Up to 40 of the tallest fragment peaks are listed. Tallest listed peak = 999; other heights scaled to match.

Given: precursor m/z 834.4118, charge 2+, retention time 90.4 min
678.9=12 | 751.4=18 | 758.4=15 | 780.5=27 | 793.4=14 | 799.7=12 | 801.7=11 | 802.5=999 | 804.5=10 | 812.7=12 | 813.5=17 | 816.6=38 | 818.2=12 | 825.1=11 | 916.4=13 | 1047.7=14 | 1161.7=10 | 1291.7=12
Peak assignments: no assignments
Likeliest peptide: [TMT6plex]-M[Oxidation]MLMSTATAFYR
Confidence: good, 85%
Lower-ranked matches: [TMT6plex]-MM[Oxidation]LMSTATAFYR (speculative, 5%)
Intensity explained: 0%
Backbone bonds with an ion: 0 of 11
From protein: Microsomal glutathione S-transferase 1 (MGST1, P10620)
Species: Homo sapiens
Precursor neutral mass: 1666.809 Da

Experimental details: The biological source of the sample is Homo sapiens. The sample: material: cells; health: high grade serous ovarian cancer; extract: acetyl-lysine peptide enrichment (acetylome); multiplexed conditions: cell line pairs (platinum-sensitive and resistant), carboplatin 8 h, 24 h or vehicle, plus bridge channel. Protease: trypsin. Which instrument and fragmentation? Orbitrap Fusion and CID. Expect fragment mass errors of up to 0.5 m/z.